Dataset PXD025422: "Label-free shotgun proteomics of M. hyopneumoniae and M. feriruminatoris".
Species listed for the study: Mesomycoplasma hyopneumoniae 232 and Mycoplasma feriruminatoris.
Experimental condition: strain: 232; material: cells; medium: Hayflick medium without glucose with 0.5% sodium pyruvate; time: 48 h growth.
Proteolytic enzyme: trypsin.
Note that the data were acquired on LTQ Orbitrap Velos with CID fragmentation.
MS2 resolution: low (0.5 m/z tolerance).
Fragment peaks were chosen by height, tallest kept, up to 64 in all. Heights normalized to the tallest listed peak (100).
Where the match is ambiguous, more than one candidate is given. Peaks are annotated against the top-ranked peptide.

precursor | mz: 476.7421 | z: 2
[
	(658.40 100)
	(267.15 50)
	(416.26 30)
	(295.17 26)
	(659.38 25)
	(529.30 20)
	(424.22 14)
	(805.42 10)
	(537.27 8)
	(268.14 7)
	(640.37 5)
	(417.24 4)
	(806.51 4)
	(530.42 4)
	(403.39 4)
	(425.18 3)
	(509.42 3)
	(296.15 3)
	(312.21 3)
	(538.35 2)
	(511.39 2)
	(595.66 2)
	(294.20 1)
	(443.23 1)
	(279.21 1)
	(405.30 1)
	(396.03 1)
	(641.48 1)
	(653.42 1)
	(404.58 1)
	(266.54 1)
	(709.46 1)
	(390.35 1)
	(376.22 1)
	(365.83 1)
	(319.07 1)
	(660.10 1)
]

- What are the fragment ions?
  y4 (416.26) | y5 (529.30) | y6 (658.40) | y7 (805.42) | y7++ (403.39) | b2 (295.17) | b3 (424.22) | b4 (537.27) | y6-H2O (640.37) | a2 (267.15) | y4 13C (417.24) | b3 13C (425.18) | y5 13C (530.42) | b4 13C (538.35) | y6-H2O 13C (641.48) | y6 13C (659.38)

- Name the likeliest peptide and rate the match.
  {"FFEIPGDK": 0.99}